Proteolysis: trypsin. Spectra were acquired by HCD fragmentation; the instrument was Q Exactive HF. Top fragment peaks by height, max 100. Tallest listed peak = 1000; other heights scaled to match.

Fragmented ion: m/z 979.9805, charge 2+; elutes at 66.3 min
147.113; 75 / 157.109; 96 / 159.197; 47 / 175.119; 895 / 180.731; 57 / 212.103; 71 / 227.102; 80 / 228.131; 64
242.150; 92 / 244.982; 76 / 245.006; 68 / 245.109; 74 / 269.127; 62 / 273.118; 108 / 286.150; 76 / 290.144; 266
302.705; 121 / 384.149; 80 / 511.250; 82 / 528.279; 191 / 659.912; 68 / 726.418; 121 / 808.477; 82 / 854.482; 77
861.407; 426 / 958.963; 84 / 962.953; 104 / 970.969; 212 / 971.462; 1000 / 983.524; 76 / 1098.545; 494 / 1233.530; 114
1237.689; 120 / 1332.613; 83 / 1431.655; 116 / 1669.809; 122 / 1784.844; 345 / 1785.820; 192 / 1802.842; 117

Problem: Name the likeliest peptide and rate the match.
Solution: RELEVVQEDNQSLEDR
Chance of being right: 0.99
Also possible: n/a

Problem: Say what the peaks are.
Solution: 175.119 -> y1+; 290.144 -> y2+; 861.407 -> y7+; 1233.530 -> y10+; 1332.613 -> y11+; 1431.655 -> y12+; 1802.842 -> y15+; 286.150 -> b2+; 528.279 -> b4+; 726.418 -> b6+; 854.482 -> b7+; 983.524 -> b8+; 1098.545 -> b9+; 1669.809 -> b14+; 1784.844 -> b15+; 157.109 -> y1-H2O+; 273.118 -> y2-NH3+; 1785.820 -> y15-NH3+; 269.127 -> b2-NH3+; 511.250 -> b4-NH3+; 970.969 -> prec-H2O++; 971.462 -> prec-NH3++

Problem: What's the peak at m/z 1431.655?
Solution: m/z 1431.655 is assigned as y12+, that is, the last 12 residues (VVQEDNQSLEDR), charge 1+.

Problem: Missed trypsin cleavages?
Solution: 1 altogether: after R1.

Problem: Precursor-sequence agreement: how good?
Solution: The calculated m/z equals 979.9743; accordingly, the error equals +6.3 ppm.